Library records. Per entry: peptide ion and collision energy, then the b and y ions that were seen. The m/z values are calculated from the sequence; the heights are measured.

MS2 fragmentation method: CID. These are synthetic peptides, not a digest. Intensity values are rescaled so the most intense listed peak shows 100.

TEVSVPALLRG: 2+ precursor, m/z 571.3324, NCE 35
231.098	11	b2
232.140	2	y2
313.703	1	y6^2
330.166	7	b3
345.224	2	y3
363.237	1	y7^2
417.198	3	b4
456.287	3	y9^2
458.309	1	y4
516.266	19	b5
520.809	1	y10^2
529.346	1	y5
533.816	8	b10^2
613.319	1	b6
626.398	100	y6
684.356	1	b7
725.467	5	y7
797.440	1	b8
812.499	21	y8
910.524	1	b9
911.567	20	y9

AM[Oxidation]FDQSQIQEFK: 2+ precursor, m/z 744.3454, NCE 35
219.080	7	b2
294.181	28	y2
366.148	13	b3
396.716	1	y6^2
423.224	35	y3
440.232	1	y7^2
481.175	18	b4
504.261	1	y8^2
551.282	77	y4
609.234	27	b5
635.309	24	y10^2
664.366	50	y5
696.266	14	b6
708.827	12	y11^2
792.425	20	y6
824.324	17	b7
879.457	63	y7
937.408	43	b8
1007.516	34	y8
1065.467	31	b9
1122.543	40	y9
1194.510	29	b10
1269.611	100	y10
1341.578	21	b11

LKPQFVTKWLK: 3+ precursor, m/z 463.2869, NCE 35
130.602	1	y2^2
223.642	1	y3^2
234.152	1	b4^2
242.186	1	b2
287.689	1	y4^2
307.687	1	b5^2
407.745	1	b7^2
461.281	1	y7^2
467.298	1	b4
471.792	1	b8^2
573.837	40	y9^2
574.371	100	y4
614.366	1	b5
621.374	3	b10^2
637.885	20	y10^2
675.419	5	y5
713.434	1	b6
774.487	2	y6
814.482	1	b7
921.556	5	y7
942.577	1	b8
1049.614	1	y8
1128.656	1	b9
1146.667	1	y9

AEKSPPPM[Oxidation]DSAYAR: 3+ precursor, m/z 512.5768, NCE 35
165.095	1	b3^2
175.119	2	y1
201.087	21	b2
205.113	1	y3^2
246.156	5	y2
257.137	2	b5^2
284.148	1	y5^2
305.663	23	b6^2
329.182	11	b3
341.661	1	y6^2
354.190	29	b7^2
409.219	46	y3
415.179	1	y7^2
416.214	21	b4
427.707	89	b8^2
463.705	29	y8^2
480.257	74	y4
513.267	1	b5
528.737	25	b10^2
564.255	24	b11^2
567.289	38	y5
610.320	12	b6
645.787	3	b12^2
668.322	90	y12^2
682.315	100	y6
707.372	1	b7
732.843	13	y13^2
829.351	17	y7
854.408	3	b8
926.404	14	y8
969.435	1	b9
1023.456	1	y9
1120.509	1	y10
1127.504	1	b11
1207.541	1	y11

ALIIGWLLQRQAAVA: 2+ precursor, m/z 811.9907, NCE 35
260.160	1	y3
298.213	1	b3
331.198	1	y4
372.212	1	y7^2
411.297	1	b4
459.256	1	y5
468.318	1	b5
485.296	1	y9^2
578.335	1	y10^2
582.866	2	b10^2
606.846	1	y11^2
615.357	3	y6
646.896	10	b11^2
654.397	7	b6
663.388	2	y12^2
682.414	44	b12^2
717.933	100	b13^2
719.930	1	y13^2
743.416	2	y7
767.467	52	b14^2
767.481	52	b7
776.472	2	y14^2
856.500	2	y8
880.565	2	b8
969.584	1	y9
1008.624	3	b9
1155.663	1	y10
1164.725	4	b10
1212.685	1	y11
1292.784	3	b11
1325.769	1	y12
1363.821	3	b12
1434.858	1	b13
1438.853	1	y13

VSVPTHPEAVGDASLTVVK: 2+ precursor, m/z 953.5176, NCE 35
286.176	1	b3
345.250	1	y3
383.229	2	b4
445.253	2	y9^2
446.297	5	y4
459.738	1	b9^2
484.277	4	b5
494.787	2	y10^2
509.272	2	b10^2
530.306	2	y11^2
559.381	5	y5
621.336	8	b6
630.815	2	b13^2
643.354	5	y13^2
646.413	4	y6
674.331	4	b14^2
711.883	11	y14^2
717.451	21	y7
718.388	5	b7
730.873	2	b15^2
762.407	4	y15^2
781.396	12	b16^2
810.933	95	y16^2
830.931	5	b17^2
832.477	11	y8
847.431	10	b8
860.467	20	y17^2
880.465	12	b18^2
889.499	30	y9
903.983	14	y18^2
918.468	8	b9
988.567	9	y10
1017.536	13	b10
1059.604	12	y11
1074.558	3	b11
1188.647	4	y12
1189.585	16	b12
1260.622	5	b13
1285.700	100	y13
1347.654	2	b14
1422.759	8	y14
1460.738	4	b15
1523.806	2	y15
1561.786	4	b16
1620.859	6	y16
1660.854	5	b17
1719.928	1	y17
1759.922	4	b18